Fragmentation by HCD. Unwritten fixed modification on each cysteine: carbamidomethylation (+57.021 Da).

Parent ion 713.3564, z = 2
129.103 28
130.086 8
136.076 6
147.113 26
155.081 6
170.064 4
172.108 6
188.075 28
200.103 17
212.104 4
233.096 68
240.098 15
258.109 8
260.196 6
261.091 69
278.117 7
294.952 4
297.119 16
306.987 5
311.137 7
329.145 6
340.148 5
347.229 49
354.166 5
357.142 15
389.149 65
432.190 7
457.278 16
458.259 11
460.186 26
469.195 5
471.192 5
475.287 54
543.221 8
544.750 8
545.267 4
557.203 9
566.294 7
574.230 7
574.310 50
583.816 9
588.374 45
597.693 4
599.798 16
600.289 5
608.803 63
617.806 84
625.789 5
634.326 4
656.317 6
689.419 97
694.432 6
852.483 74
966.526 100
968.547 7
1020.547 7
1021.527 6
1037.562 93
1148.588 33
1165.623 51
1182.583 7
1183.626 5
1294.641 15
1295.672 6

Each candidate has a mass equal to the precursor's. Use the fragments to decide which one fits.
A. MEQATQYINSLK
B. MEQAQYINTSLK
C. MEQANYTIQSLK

Choose C, MEQANYTIQSLK.

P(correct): 0.99
Peak assignments:
m/z 129.103: y1-18
m/z 130.086: y1-17
m/z 136.076: immonium Y
m/z 147.113: y1
m/z 172.108: int. QA-28
m/z 200.103: int. QA
m/z 233.096: a2
m/z 240.098: int. EQ-18
m/z 258.109: int. EQ
m/z 260.196: y2
m/z 261.091: b2
m/z 311.137: int. EQA-18
m/z 329.145: int. EQA
m/z 347.229: y3
m/z 389.149: b3
m/z 432.190: a4
m/z 457.278: y4-18
m/z 458.259: y4-17
m/z 460.186: b4
m/z 475.287: y4
m/z 557.203: b5-17
m/z 574.230: b5
m/z 574.310: y10-18(2+)
m/z 588.374: y5
m/z 689.419: y6
m/z 852.483: y7
m/z 966.526: y8
m/z 1037.562: y9
m/z 1148.588: y10-17
m/z 1165.623: y10